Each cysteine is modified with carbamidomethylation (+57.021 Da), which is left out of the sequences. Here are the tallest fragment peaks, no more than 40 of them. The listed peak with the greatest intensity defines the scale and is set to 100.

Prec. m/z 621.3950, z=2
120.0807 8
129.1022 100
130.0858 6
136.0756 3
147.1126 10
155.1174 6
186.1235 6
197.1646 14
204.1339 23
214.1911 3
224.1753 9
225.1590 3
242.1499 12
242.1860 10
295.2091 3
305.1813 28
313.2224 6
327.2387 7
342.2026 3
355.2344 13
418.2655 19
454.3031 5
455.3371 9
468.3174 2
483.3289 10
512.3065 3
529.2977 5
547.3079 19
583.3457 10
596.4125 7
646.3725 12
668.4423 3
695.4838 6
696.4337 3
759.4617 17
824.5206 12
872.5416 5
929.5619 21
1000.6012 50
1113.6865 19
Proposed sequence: KLAGILVELTGK
Conf.: high, 99%
Molecular formula: C57H104N14O16
Calculated monoisotopic mass: 1240.7755 Da
Backbone bonds with an ion: 11 of 11
Taxon: Escherichia coli
Neutral mass: 1240.775 Da
Order taken from the database: none
What each peak is: y1-H2O+ 129.1022, y1-NH3+ 130.0858, y1+ 147.1126, y2-H2O+ 186.1235, y2+ 204.1339, a2+ 214.1911, b2-H2O+ 224.1753, b2-NH3+ 225.1590, LAG internal 242.1499, b2+ 242.1860, b3-H2O+ 295.2091, y3+ 305.1813, b3+ 313.2224, LVE internal 342.2026, LAGI internal 355.2344, y4+ 418.2655, a5+ 455.3371, b5+ 483.3289, y5-H2O+ 529.2977, y5+ 547.3079, b6+ 596.4125, y6+ 646.3725, b7+ 695.4838, y7+ 759.4617, b8+ 824.5206, y8+ 872.5416, y9+ 929.5619, y10+ 1000.6012, y11+ 1113.6865

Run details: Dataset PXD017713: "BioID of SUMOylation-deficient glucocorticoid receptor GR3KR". Source organism: Homo sapiens. Recorded for this sample: strain: Flp-In 293 T-REx; material: cells; genotype: BirA*-GR3KR SUMOylation-deficient glucocorticoid receptor (K277,293,703R), tetracycline-inducible; treatment: vehicle (ethanol); time: 6 h; extract: Strep-Tactin biotin pull-down. The protein sample was treated with trypsin for digestion. The instrument was LTQ Orbitrap Elite, and the fragmentation method was HCD.